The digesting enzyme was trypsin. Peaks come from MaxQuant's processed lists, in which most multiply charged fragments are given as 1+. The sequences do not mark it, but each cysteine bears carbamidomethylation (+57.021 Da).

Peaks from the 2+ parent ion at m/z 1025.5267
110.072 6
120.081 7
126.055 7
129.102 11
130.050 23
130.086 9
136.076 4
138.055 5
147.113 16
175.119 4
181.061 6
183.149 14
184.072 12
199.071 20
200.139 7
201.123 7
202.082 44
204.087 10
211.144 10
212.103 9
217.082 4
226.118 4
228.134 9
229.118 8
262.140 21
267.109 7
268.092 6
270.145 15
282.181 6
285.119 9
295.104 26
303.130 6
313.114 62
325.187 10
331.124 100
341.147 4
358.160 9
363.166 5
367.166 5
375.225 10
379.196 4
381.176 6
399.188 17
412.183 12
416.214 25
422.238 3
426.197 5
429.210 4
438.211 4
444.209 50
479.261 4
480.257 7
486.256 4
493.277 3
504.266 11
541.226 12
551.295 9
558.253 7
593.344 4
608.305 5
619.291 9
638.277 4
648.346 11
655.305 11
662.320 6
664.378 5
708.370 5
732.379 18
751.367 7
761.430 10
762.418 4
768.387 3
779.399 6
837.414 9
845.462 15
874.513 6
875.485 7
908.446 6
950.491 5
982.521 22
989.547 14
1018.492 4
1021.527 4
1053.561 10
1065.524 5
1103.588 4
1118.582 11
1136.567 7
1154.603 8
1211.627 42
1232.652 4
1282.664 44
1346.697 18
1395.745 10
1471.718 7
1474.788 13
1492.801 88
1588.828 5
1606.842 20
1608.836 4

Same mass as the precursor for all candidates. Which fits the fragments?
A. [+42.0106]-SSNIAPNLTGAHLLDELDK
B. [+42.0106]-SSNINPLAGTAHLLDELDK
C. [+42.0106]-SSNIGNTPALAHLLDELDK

The answer is B. For the b and y ions, the match counts are 15 for A, 22 for B and 14 for C.

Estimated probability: 99%
Assigned peaks:
m/z 110.072: imm H
m/z 129.102: y1-H2O
m/z 130.050: b1
m/z 130.086: y1-NH3
m/z 147.113: y1
m/z 183.149: int. PL-CO
m/z 184.072: int. SN-H2O
m/z 199.071: b2-H2O
m/z 200.139: int. NI-CO
m/z 201.123: int. LD-CO
m/z 202.082: int. SN
m/z 211.144: int. PL
m/z 212.103: int. NP
m/z 217.082: b2
m/z 228.134: int. NI
m/z 229.118: int. LD
m/z 262.140: y2
m/z 282.181: int. PLA
m/z 303.130: a3
m/z 313.114: b3-H2O
m/z 325.187: int. INP
m/z 331.124: b3
m/z 358.160: int. LDE
m/z 375.225: y3
m/z 416.214: a4
m/z 426.197: b4-H2O
m/z 429.210: int. SNIN
m/z 444.209: b4
m/z 479.261: int. HLLD
m/z 486.256: y4-H2O
m/z 504.266: y4
m/z 541.226: b5-NH3
m/z 558.253: b5
m/z 619.291: y5
m/z 638.277: b6-NH3
m/z 655.305: b6
m/z 732.379: y6
m/z 751.367: b7-NH3
m/z 768.387: b7
m/z 845.462: y7
m/z 982.521: y8
m/z 1053.561: y9
m/z 1154.603: y10
m/z 1211.627: y11
m/z 1282.664: y12
m/z 1395.745: y13
m/z 1474.788: y14-H2O
m/z 1492.801: y14
m/z 1588.828: y15-H2O
m/z 1606.842: y15